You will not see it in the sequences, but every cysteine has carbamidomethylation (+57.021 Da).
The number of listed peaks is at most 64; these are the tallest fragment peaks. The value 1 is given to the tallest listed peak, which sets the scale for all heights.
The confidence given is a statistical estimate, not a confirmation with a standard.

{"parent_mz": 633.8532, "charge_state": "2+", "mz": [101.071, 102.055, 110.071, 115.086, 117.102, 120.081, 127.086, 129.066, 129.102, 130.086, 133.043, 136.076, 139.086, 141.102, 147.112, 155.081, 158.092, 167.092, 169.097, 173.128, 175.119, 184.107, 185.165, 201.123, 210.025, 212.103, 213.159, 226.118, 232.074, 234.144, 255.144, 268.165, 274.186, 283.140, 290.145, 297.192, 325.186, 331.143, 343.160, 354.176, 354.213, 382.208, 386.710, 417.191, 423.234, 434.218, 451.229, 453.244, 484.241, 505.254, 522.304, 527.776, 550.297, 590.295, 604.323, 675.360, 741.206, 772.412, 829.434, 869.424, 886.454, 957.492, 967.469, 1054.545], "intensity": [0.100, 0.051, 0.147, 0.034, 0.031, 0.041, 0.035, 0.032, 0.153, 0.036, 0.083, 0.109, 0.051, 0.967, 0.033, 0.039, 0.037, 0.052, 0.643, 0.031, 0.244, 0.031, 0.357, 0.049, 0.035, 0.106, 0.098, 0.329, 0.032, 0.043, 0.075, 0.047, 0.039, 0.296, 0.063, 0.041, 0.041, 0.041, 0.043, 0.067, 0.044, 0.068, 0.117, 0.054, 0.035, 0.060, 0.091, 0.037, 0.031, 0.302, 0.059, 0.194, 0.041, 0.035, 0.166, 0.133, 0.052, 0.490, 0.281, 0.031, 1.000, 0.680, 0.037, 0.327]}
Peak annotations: 175.119 -> y_1; 274.186 -> y_2; 434.218 -> y_3; 505.254 -> y_4; 604.323 -> y_5; 675.360 -> y_6; 772.412 -> y_7; 386.710 -> y_7(2+); 829.434 -> y_8; 886.454 -> y_9; 957.492 -> y_10; 1054.545 -> y_11; 527.776 -> y_11(2+); 213.159 -> b_2; 158.092 -> y_1-17; 417.191 -> y_3-17; 869.424 -> y_9-17; 185.165 -> a_2; 101.071 -> AG-28 internal; 127.086 -> GP-28 internal; 129.066 -> AG internal; 141.102 -> PA-28 internal; 155.081 -> GP internal; 169.097 -> PA internal; 212.103 -> GGP internal; 226.118 -> PAG internal; 232.074 -> AC internal; 268.165 -> PAV internal; 283.140 -> PAGG internal; 325.186 -> GPAV internal; 331.143 -> VAC internal; 451.229 -> PAGGPA internal; 133.043 -> immonium C(cam)
Putative IDs:
* VLPAGGPAVACVR	99%
Chemical formula: C55H95N17O15S
Theoretical neutral mass: 1265.6914 Da
Precursor mass error: +0.3 ppm
Bond coverage: 11 of 12
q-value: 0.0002
Precursor neutral mass: 1265.692 Da

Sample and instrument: Species sampled: Rattus norvegicus. Conditions of this sample: method: nanoLC-MS/MS, data-dependent acquisition, label-free. The digest was prepared with trypsin.